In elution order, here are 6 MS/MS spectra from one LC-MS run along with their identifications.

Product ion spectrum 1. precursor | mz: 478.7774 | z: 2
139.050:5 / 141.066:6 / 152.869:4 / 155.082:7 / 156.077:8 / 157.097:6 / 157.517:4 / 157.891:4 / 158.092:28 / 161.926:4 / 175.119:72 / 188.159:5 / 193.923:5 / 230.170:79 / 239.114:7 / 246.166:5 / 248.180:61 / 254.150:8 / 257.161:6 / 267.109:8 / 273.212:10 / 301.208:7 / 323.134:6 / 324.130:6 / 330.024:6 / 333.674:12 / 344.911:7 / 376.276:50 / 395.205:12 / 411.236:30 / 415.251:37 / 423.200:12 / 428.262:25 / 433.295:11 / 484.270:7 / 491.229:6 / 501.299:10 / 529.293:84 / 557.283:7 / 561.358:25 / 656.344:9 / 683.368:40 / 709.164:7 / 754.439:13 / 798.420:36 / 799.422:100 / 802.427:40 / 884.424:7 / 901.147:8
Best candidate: [+229.1629]-ANNPGVR, highly likely, 90%
Calculated mass: 955.5402 Da | Precursor error: +0.0 ppm | Explained intensity: 46% | Bond coverage: 5 of 6 | Species: Homo sapiens
Annotated peaks:
139.050:5 <?> / 141.066:6 <?> / 152.869:4 <?> / 155.082:7 <?> / 156.077:8 <?> / 157.097:6 <?> / 157.517:4 <?> / 157.891:4 <?> / 158.092:28 <y1-NH3> / 161.926:4 <?> / 175.119:72 <y1> / 188.159:5 <?> / 193.923:5 <?> / 230.170:79 <whole tag> / 239.114:7 <?> / 246.166:5 <?> / 248.180:61 <?> / 254.150:8 <int(PGV)> / 257.161:6 <y2-NH3> / 267.109:8 <?> / 273.212:10 <a1> / 301.208:7 <b1> / 323.134:6 <?> / 324.130:6 <?> / 330.024:6 <?> / 333.674:12 <?> / 344.911:7 <?> / 376.276:50 <?> / 395.205:12 <?> / 411.236:30 <y4-NH3> / 415.251:37 <b2> / 423.200:12 <?> / 428.262:25 <y4> / 433.295:11 <?> / 484.270:7 <?> / 491.229:6 <?> / 501.299:10 <a3> / 529.293:84 <b3> / 557.283:7 <?> / 561.358:25 <?> / 656.344:9 <y6> / 683.368:40 <b5> / 709.164:7 <?> / 754.439:13 <?> / 798.420:36 <?> / 799.422:100 <?> / 802.427:40 <?> / 884.424:7 <?> / 901.147:8 <?>

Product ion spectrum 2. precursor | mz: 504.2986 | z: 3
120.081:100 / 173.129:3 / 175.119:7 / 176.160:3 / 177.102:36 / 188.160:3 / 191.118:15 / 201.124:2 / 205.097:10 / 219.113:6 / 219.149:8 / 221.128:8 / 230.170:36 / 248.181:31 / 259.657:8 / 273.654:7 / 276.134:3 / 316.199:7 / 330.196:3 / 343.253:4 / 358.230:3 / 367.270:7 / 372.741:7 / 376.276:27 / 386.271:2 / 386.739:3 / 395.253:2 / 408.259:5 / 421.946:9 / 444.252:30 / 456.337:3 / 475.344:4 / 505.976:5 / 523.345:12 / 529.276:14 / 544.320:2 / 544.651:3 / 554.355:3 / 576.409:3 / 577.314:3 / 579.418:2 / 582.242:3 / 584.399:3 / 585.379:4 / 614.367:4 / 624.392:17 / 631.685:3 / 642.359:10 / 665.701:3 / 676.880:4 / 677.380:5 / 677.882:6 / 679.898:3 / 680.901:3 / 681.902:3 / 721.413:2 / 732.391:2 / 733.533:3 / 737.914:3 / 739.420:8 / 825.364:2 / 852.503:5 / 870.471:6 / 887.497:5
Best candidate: [+229.1629]-RC[+57.0215]LLDTFK[+229.1629], almost certain, 99%
Calculated mass: 1509.8743 Da | Precursor error: -0.2 ppm | Explained intensity: 52% | Bond coverage: 7 of 7 | Species: Homo sapiens
Annotated peaks:
120.081:100 <imm F> / 173.129:3 <?> / 175.119:7 <?> / 176.160:3 <?> / 177.102:36 <?> / 188.160:3 <?> / 191.118:15 <?> / 201.124:2 <?> / 205.097:10 <?> / 219.113:6 <?> / 219.149:8 <?> / 221.128:8 <?> / 230.170:36 <whole tag> / 248.181:31 <?> / 259.657:8 <?> / 273.654:7 <b2²⁺> / 276.134:3 <?> / 316.199:7 <?> / 330.196:3 <b3²⁺> / 343.253:4 <?> / 358.230:3 <?> / 367.270:7 <?> / 372.741:7 <?> / 376.276:27 <y1> / 386.271:2 <b1> / 386.739:3 <b4²⁺> / 395.253:2 <?> / 408.259:5 <?> / 421.946:9 <?> / 444.252:30 <b5²⁺> / 456.337:3 <?> / 475.344:4 <?> / 505.976:5 <?> / 523.345:12 <y2> / 529.276:14 <b2-NH3> / 544.320:2 <?> / 544.651:3 <?> / 554.355:3 <?> / 576.409:3 <?> / 577.314:3 <?> / 579.418:2 <?> / 582.242:3 <?> / 584.399:3 <?> / 585.379:4 <?> / 614.367:4 <?> / 624.392:17 <y3> / 631.685:3 <?> / 642.359:10 <b3-NH3> / 665.701:3 <?> / 676.880:4 <?> / 677.380:5 <?> / 677.882:6 <?> / 679.898:3 <?> / 680.901:3 <?> / 681.902:3 <?> / 721.413:2 <y4-H2O> / 732.391:2 <?> / 733.533:3 <?> / 737.914:3 <?> / 739.420:8 <y4> / 825.364:2 <?> / 852.503:5 <y5> / 870.471:6 <b5-NH3> / 887.497:5 <b5>

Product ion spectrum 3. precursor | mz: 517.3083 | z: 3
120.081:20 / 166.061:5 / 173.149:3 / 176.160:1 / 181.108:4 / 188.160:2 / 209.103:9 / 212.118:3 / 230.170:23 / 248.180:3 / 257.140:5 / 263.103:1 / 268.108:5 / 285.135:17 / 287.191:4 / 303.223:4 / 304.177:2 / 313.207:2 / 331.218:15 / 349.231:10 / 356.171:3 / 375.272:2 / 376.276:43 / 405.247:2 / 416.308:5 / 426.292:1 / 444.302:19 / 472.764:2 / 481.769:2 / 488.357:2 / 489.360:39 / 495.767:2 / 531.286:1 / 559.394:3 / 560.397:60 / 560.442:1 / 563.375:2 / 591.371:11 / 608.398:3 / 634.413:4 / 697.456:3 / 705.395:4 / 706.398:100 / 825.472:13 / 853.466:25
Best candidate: [+229.1629]-TIFDFHAIK[+229.1629], almost certain, 99%
Calculated mass: 1548.9070 Da | Precursor error: -2.5 ppm | Explained intensity: 89% | Bond coverage: 8 of 8 | Species: Homo sapiens
Annotated peaks:
120.081:20 <imm F> / 166.061:5 <?> / 173.149:3 <?> / 176.160:1 <?> / 181.108:4 <int(HA-CO)> / 188.160:2 <?> / 209.103:9 <int(HA)> / 212.118:3 <?> / 230.170:23 <whole tag> / 248.180:3 <?> / 257.140:5 <int(FH-CO)> / 263.103:1 <int(FD)> / 268.108:5 <?> / 285.135:17 <int(FH)> / 287.191:4 <?> / 303.223:4 <a1> / 304.177:2 <?> / 313.207:2 <?> / 331.218:15 <b1> / 349.231:10 <y4²⁺> / 356.171:3 <int(FHA)> / 375.272:2 <?> / 376.276:43 <y1> / 405.247:2 <?> / 416.308:5 <a2> / 426.292:1 <b2-H2O> / 444.302:19 <b2> / 472.764:2 <?> / 481.769:2 <?> / 488.357:2 <?> / 489.360:39 <y2> / 495.767:2 <b6²⁺> / 531.286:1 <b7²⁺> / 559.394:3 <?> / 560.397:60 <y3> / 560.442:1 <?> / 563.375:2 <a3> / 591.371:11 <b3> / 608.398:3 <?> / 634.413:4 <?> / 697.456:3 <y4> / 705.395:4 <?> / 706.398:100 <b4> / 825.472:13 <a5> / 853.466:25 <b5>

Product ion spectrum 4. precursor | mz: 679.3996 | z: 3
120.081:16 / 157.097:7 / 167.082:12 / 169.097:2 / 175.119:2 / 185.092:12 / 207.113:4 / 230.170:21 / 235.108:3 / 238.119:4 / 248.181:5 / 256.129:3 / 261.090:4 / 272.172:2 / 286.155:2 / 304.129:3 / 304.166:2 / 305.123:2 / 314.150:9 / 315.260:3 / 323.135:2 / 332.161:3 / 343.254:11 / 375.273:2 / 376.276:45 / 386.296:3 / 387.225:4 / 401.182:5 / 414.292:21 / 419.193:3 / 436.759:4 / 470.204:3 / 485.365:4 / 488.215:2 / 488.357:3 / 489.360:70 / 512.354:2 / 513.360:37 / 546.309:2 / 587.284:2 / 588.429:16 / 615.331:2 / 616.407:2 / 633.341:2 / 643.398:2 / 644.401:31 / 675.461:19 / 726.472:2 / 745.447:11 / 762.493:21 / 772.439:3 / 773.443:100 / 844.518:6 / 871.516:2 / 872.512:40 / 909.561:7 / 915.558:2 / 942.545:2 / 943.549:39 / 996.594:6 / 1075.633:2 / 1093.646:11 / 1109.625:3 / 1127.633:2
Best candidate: [+229.1629]-LAVMEVAPSFSSVLK[+229.1629], almost certain, 99%
Calculated mass: 2035.1793 Da | Precursor error: -1.2 ppm | Explained intensity: 91% | Bond coverage: 14 of 14 | Species: Homo sapiens
Annotated peaks:
120.081:16 <imm F> / 157.097:7 <int(PS-CO)> / 167.082:12 <int(PS-H2O)> / 169.097:2 <int(AP)> / 175.119:2 <?> / 185.092:12 <int(PS)> / 207.113:4 <int(SF-CO)> / 230.170:21 <whole tag> / 235.108:3 <int(SF)> / 238.119:4 <int(APS-H2O)> / 248.181:5 <?> / 256.129:3 <int(APS)> / 261.090:4 <int(ME)> / 272.172:2 <?> / 286.155:2 <?> / 304.129:3 <?> / 304.166:2 <?> / 305.123:2 <?> / 314.150:9 <int(PSF-H2O)> / 315.260:3 <a1> / 323.135:2 <?> / 332.161:3 <int(PSF)> / 343.254:11 <b1> / 375.273:2 <?> / 376.276:45 <y1> / 386.296:3 <a2> / 387.225:4 <int(SSVL)> / 401.182:5 <?> / 414.292:21 <b2> / 419.193:3 <int(PSFS)> / 436.759:4 <?> / 470.204:3 <?> / 485.365:4 <a3> / 488.215:2 <?> / 488.357:3 <?> / 489.360:70 <y2> / 512.354:2 <?> / 513.360:37 <b3> / 546.309:2 <?> / 587.284:2 <?> / 588.429:16 <y3> / 615.331:2 <?> / 616.407:2 <a4> / 633.341:2 <?> / 643.398:2 <?> / 644.401:31 <b4> / 675.461:19 <y4> / 726.472:2 <?> / 745.447:11 <a5> / 762.493:21 <y5> / 772.439:3 <?> / 773.443:100 <b5> / 844.518:6 <a6> / 871.516:2 <?> / 872.512:40 <b6> / 909.561:7 <y6> / 915.558:2 <a7> / 942.545:2 <?> / 943.549:39 <b7> / 996.594:6 <y7> / 1075.633:2 <y8-H2O> / 1093.646:11 <y8> / 1109.625:3 <b9-H2O> / 1127.633:2 <b9>

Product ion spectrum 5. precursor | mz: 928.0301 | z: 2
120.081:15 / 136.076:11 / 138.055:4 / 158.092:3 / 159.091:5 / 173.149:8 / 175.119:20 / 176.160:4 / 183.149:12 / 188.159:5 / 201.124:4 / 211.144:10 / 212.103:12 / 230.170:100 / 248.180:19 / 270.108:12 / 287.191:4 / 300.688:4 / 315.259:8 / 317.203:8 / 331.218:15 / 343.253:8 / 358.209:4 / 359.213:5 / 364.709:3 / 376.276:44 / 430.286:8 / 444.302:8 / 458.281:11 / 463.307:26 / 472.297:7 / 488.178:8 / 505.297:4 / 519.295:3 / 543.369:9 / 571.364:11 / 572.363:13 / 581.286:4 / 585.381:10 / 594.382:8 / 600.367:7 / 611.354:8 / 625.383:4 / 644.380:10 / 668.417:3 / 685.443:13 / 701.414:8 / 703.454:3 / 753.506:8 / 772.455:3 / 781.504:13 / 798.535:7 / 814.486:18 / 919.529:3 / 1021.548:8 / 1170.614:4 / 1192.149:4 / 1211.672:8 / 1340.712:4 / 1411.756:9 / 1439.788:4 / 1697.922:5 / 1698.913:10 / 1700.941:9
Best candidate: [+229.1629]-TIAGIIYENYLLSR, almost certain, 99%
Calculated mass: 1854.0454 Da | Precursor error: +0.1 ppm | Explained intensity: 32% | Bond coverage: 7 of 13 | Species: Homo sapiens
Annotated peaks:
120.081:15 <?> / 136.076:11 <imm Y> / 138.055:4 <?> / 158.092:3 <y1-NH3> / 159.091:5 <?> / 173.149:8 <?> / 175.119:20 <y1> / 176.160:4 <?> / 183.149:12 <?> / 188.159:5 <?> / 201.124:4 <?> / 211.144:10 <?> / 212.103:12 <?> / 230.170:100 <whole tag> / 248.180:19 <?> / 270.108:12 <?> / 287.191:4 <?> / 300.688:4 <?> / 315.259:8 <?> / 317.203:8 <?> / 331.218:15 <b1> / 343.253:8 <?> / 358.209:4 <y3-NH3> / 359.213:5 <?> / 364.709:3 <?> / 376.276:44 <?> / 430.286:8 <?> / 444.302:8 <b2> / 458.281:11 <?> / 463.307:26 <?> / 472.297:7 <?> / 488.178:8 <?> / 505.297:4 <?> / 519.295:3 <?> / 543.369:9 <?> / 571.364:11 <?> / 572.363:13 <b4> / 581.286:4 <?> / 585.381:10 <?> / 594.382:8 <?> / 600.367:7 <?> / 611.354:8 <?> / 625.383:4 <?> / 644.380:10 <?> / 668.417:3 <?> / 685.443:13 <b5> / 701.414:8 <?> / 703.454:3 <?> / 753.506:8 <?> / 772.455:3 <?> / 781.504:13 <?> / 798.535:7 <b6> / 814.486:18 <?> / 919.529:3 <?> / 1021.548:8 <?> / 1170.614:4 <y9> / 1192.149:4 <?> / 1211.672:8 <?> / 1340.712:4 <y11> / 1411.756:9 <y12> / 1439.788:4 <?> / 1697.922:5 <?> / 1698.913:10 <?> / 1700.941:9 <?>

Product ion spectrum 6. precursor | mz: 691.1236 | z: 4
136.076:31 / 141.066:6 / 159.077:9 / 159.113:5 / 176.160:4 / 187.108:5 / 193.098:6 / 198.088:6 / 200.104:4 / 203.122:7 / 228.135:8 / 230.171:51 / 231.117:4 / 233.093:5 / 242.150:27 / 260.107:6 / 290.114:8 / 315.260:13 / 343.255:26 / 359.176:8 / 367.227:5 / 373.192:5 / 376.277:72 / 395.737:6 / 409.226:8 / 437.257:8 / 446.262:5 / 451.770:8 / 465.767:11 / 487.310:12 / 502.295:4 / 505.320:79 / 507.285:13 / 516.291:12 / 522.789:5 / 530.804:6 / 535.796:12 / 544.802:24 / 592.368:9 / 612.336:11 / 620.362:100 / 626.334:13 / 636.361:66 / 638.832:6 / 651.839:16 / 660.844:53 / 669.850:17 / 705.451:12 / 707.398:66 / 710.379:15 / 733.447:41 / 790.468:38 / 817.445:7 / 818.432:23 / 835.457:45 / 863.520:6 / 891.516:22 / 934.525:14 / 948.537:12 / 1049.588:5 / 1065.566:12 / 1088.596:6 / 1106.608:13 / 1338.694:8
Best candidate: [+229.1629]-IYNLGTGTGYSVLQMVQAMEK[+229.1629], almost certain, 99%
Calculated mass: 2760.4596 Da | Precursor error: +2.1 ppm | Explained intensity: 76% | Bond coverage: 15 of 20 | Species: Homo sapiens
Annotated peaks:
136.076:31 <imm Y> / 141.066:6 <int(GT-H2O)> / 159.077:9 <int(GT)> / 159.113:5 <int(SV-CO)> / 176.160:4 <?> / 187.108:5 <int(SV)> / 193.098:6 <?> / 198.088:6 <?> / 200.104:4 <int(QA)> / 203.122:7 <int(MV-CO)> / 228.135:8 <int(NL)> / 230.171:51 <whole tag> / 231.117:4 <int(MV)> / 233.093:5 <?> / 242.150:27 <int(LQ)> / 260.107:6 <int(QM)> / 290.114:8 <?> / 315.260:13 <a1> / 343.255:26 <b1> / 359.176:8 <int(QMV)> / 367.227:5 <?> / 373.192:5 <int(LQM)> / 376.277:72 <y1> / 395.737:6 <?> / 409.226:8 <y5-H2O²⁺> / 437.257:8 <?> / 446.262:5 <?> / 451.770:8 <?> / 465.767:11 <?> / 487.310:12 <y2-H2O> / 502.295:4 <?> / 505.320:79 <y2> / 507.285:13 <?> / 516.291:12 <?> / 522.789:5 <?> / 530.804:6 <?> / 535.796:12 <?> / 544.802:24 <?> / 592.368:9 <a3> / 612.336:11 <?> / 620.362:100 <b3> / 626.334:13 <?> / 636.361:66 <y3> / 638.832:6 <?> / 651.839:16 <?> / 660.844:53 <?> / 669.850:17 <?> / 705.451:12 <a4> / 707.398:66 <y4> / 710.379:15 <?> / 733.447:41 <b4> / 790.468:38 <b5> / 817.445:7 <y5-H2O> / 818.432:23 <y5-NH3> / 835.457:45 <y5> / 863.520:6 <a6> / 891.516:22 <b6> / 934.525:14 <y6> / 948.537:12 <b7> / 1049.588:5 <b8> / 1065.566:12 <y7> / 1088.596:6 <b9-H2O> / 1106.608:13 <b9> / 1338.694:8 <b11-H2O>

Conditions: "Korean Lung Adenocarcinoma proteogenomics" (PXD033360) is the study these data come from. The origin of the sample is Homo sapiens. Experimental condition: material: lung tissue; clinical group: never-smoker lung adenocarcinoma without EGFR or ALK alteration; extract: tryptic peptides, high-pH reversed-phase fraction, global proteome; fraction: 23. Enzyme used for proteolysis: trypsin. Tandem mass spectra were obtained on Q Exactive by means of HCD fragmentation.